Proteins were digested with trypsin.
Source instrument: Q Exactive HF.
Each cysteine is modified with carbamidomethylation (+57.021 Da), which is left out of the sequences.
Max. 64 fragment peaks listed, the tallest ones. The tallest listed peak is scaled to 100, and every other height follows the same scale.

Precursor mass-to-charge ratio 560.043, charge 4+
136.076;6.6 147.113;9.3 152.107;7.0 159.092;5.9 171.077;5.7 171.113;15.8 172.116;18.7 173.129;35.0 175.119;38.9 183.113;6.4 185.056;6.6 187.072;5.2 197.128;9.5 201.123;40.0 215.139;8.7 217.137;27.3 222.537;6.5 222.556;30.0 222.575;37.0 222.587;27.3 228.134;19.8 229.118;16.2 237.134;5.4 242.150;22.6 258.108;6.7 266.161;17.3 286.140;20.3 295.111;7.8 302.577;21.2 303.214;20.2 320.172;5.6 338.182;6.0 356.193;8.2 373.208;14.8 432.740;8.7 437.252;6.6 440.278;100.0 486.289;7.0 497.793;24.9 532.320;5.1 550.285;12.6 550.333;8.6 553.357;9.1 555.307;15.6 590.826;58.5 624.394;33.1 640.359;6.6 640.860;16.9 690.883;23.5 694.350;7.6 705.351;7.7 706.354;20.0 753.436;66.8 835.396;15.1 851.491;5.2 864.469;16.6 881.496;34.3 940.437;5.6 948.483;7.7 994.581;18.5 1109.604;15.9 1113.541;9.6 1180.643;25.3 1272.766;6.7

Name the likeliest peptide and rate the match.
1. GGIQLDDSATVADLQEAIHKR [99%]

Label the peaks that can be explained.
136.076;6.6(?) 147.113;9.3(?) 152.107;7.0(?) 159.092;5.9(?) 171.077;5.7(?) 171.113;15.8(int. GI) 172.116;18.7(?) 173.129;35.0(int. TV-CO) 175.119;38.9(y(1)) 183.113;6.4(int. TV-H2O) 185.056;6.6(?) 187.072;5.2(int. AD) 197.128;9.5(?) 201.123;40.0(int. TV) 215.139;8.7(?) 217.137;27.3(?) 222.537;6.5(?) 222.556;30.0(?) 222.575;37.0(?) 222.587;27.3(?) 228.134;19.8(b(3)) 229.118;16.2(int. LD) 237.134;5.4(?) 242.150;22.6(int. IQ) 258.108;6.7(int. QE) 266.161;17.3(int. HK) 286.140;20.3(int. VAD) 295.111;7.8(?) 302.577;21.2(?) 303.214;20.2(y(2)) 320.172;5.6(?) 338.182;6.0(b(4)-H2O) 356.193;8.2(b(4)) 373.208;14.8(?) 432.740;8.7(y(7)-NH3++) 437.252;6.6(?) 440.278;100.0(y(3)) 486.289;7.0(?) 497.793;24.9(y(8)++) 532.320;5.1(?) 550.285;12.6(?) 550.333;8.6(?) 553.357;9.1(y(4)) 555.307;15.6(y(9)++) 590.826;58.5(y(10)++) 624.394;33.1(y(5)) 640.359;6.6(y(11)++) 640.860;16.9(?) 690.883;23.5(y(12)++) 694.350;7.6(?) 705.351;7.7(?) 706.354;20.0(?) 753.436;66.8(y(6)) 835.396;15.1(?) 851.491;5.2(?) 864.469;16.6(y(7)-NH3) 881.496;34.3(y(7)) 940.437;5.6(b(10)-H2O) 948.483;7.7(?) 994.581;18.5(y(8)) 1109.604;15.9(y(9)) 1113.541;9.6(?) 1180.643;25.3(y(10)) 1272.766;6.7(?)

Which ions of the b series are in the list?
b3 and b4.

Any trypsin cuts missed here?
Uncut after K20; total 1.